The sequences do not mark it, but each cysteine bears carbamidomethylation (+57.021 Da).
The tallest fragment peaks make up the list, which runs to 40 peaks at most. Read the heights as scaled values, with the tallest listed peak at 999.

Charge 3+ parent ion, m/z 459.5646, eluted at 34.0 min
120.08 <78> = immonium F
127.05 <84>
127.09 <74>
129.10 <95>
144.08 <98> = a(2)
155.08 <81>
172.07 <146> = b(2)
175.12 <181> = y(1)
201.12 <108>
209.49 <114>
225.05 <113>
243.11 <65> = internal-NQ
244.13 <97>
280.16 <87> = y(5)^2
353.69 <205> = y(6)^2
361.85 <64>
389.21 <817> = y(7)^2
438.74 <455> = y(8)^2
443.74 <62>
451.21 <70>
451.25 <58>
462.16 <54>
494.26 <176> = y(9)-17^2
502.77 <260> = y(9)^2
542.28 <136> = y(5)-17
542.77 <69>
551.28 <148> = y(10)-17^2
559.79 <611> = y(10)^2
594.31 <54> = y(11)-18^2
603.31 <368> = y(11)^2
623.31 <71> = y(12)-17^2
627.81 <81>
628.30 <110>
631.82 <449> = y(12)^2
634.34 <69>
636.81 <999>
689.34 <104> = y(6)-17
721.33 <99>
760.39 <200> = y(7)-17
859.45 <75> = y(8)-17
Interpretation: NGSNQVAFGRGNR [99%]
Modified residues: none | Monoisotopic mass: 1375.6705 Da | Matched intensity: 66% | Cleavages seen: 9 of 12 | Precursor neutral mass: 1375.672 Da

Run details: The sample under study is from Homo sapiens. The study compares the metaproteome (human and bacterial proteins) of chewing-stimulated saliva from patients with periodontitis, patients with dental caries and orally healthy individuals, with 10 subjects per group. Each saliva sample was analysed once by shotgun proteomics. Experimental condition: material: stimulated saliva; extract: LysC and trypsin digest; method: nano-LC C18 reversed phase, Q Exactive HF, top12 DDA HCD. Method used for fragmentation: HCD.